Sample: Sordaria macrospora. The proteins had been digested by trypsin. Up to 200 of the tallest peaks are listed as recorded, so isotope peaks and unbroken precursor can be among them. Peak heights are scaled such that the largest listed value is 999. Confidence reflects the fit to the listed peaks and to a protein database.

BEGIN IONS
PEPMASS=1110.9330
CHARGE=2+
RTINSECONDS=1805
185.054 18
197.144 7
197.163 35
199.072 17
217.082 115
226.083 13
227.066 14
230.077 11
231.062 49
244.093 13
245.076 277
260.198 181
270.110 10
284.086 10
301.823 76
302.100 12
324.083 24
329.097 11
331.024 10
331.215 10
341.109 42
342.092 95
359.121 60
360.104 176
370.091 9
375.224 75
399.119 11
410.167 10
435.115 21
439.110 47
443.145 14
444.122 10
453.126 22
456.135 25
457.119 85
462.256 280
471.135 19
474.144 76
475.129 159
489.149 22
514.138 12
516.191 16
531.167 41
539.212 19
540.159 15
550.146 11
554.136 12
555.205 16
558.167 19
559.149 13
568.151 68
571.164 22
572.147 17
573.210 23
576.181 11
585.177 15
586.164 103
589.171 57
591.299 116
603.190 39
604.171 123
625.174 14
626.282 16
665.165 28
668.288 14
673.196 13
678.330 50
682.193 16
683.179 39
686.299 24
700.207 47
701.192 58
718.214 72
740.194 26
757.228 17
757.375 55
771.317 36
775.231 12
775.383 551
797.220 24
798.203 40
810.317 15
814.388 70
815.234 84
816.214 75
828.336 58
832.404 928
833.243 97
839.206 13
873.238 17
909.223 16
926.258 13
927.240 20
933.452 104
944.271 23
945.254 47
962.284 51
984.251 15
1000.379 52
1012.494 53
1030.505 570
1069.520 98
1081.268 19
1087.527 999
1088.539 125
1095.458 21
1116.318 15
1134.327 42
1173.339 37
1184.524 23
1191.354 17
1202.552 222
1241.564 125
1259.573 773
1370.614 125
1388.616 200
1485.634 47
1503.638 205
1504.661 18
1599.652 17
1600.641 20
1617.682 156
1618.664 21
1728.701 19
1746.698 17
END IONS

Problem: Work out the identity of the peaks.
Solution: 217.082 (a2+), 226.083 (internal EN-H2O), 227.066 (b2-H2O+), 230.077 (internal ND), 231.062 (internal DD), 244.093 (internal EN), 245.076 (b2+), 260.198 (y2+), 270.110 (internal DGP), 284.086 (internal DEG-H2O), 302.100 (internal DEG), 341.109 (internal DEN-H2O), 342.092 (b3-H2O+), 359.121 (internal DEN), 360.104 (b3+), 375.224 (y3+), 457.119 (b4-H2O+), 462.256 (y4+), 474.144 (internal DDEN), 475.129 (b4+), 489.149 (internal EDDE), 516.191 (internal PSESD), 576.181 (a5+), 586.164 (b5-H2O+), 591.299 (y5+), 604.171 (b5+), 678.330 (y6+), 686.299 (y14-NH3++), 700.207 (b6-H2O+), 701.192 (b6-NH3+), 718.214 (b6+), 757.375 (y7-H2O+), 775.383 (y7+), 814.388 (y8-H2O+), 815.234 (b7-H2O+), 816.214 (b7-NH3+), 832.404 (y8+), 833.243 (b7+), 933.452 (y9+), 944.271 (b8-H2O+), 945.254 (b8-NH3+), 962.284 (b8+), 1012.494 (y10-H2O+), 1030.505 (y10+), 1069.520 (y11-H2O+), 1087.527 (y11+), 1088.539 (y11+ isotope), 1116.318 (b10-H2O+), 1134.327 (b10+), 1173.339 (b11-H2O+), 1191.354 (b11+), 1202.552 (y12+), 1241.564 (y13-H2O+), 1259.573 (y13+), 1370.614 (y14-H2O+), 1388.616 (y14+), 1485.634 (y15-H2O+), 1503.638 (y15+), 1617.682 (y16+)

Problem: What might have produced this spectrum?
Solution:
- DEDDENDEGDGPTGPSESDLK, probability 99%

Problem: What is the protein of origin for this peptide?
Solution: Spo76 protein (SPO76, Q9UVY6), residues 299 to 319.

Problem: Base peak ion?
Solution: The ion observed at m/z 1087.527 is y11+. It represents the last 11 residues (GPTGPSESDLK), charge 1+.

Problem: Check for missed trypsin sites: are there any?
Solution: Zero missed sites.

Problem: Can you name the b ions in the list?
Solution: b2, b3, b4, b5, b6, b7, b8, b10 and b11.